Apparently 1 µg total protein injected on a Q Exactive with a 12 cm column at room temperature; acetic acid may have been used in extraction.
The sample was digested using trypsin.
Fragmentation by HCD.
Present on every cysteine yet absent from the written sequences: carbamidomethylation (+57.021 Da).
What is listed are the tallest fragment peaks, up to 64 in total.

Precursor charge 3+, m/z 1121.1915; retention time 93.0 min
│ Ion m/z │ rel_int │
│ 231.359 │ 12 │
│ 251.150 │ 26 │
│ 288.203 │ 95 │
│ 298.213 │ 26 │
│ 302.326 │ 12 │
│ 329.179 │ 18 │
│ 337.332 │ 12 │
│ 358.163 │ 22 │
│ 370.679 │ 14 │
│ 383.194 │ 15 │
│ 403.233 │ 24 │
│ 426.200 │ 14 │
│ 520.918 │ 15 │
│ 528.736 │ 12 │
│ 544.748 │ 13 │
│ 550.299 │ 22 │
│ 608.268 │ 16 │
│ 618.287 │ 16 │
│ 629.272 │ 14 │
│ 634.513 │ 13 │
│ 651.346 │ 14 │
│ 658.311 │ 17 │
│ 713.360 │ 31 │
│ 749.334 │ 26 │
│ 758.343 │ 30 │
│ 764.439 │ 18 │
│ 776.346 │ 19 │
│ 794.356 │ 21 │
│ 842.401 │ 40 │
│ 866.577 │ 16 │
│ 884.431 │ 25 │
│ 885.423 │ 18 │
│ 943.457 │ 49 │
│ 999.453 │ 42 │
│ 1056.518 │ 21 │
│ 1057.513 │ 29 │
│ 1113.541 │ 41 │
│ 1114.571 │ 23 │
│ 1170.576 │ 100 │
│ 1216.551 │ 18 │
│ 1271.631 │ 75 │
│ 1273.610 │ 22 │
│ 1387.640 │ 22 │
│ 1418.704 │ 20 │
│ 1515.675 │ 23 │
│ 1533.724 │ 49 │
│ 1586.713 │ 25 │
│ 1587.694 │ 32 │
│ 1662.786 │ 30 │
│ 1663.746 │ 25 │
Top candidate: LHGGYENLDGGTTAEALEDFTGGLTEYFDLR
Match confidence: 0.99
Other candidates: none in contention
PTMs: none
Molecular formula: C148H217N37O53
Bond coverage: 20 of 30
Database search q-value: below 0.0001
Precursor neutral mass: 3360.553 Da
Residues whose order the peaks leave open: L1-H2, G3-L8, G11-T13, A14-E15, L30-R31
Peak identities:
mz,ion
1170.58,y10
288.20,y2
1271.63,y11
1533.72,y13
943.46,y7
999.45,b9
1113.54,y9
842.40,y6
713.36,y5
758.34,b15++
1662.79,y14
749.33,b15-H2O++
251.15,b2
884.43,b8
1586.71,b16
403.23,y3
1515.68,b15
550.30,y4
358.16,internal-LED
1056.52,y8
1418.70,y12
658.31,b13++
528.74,b10++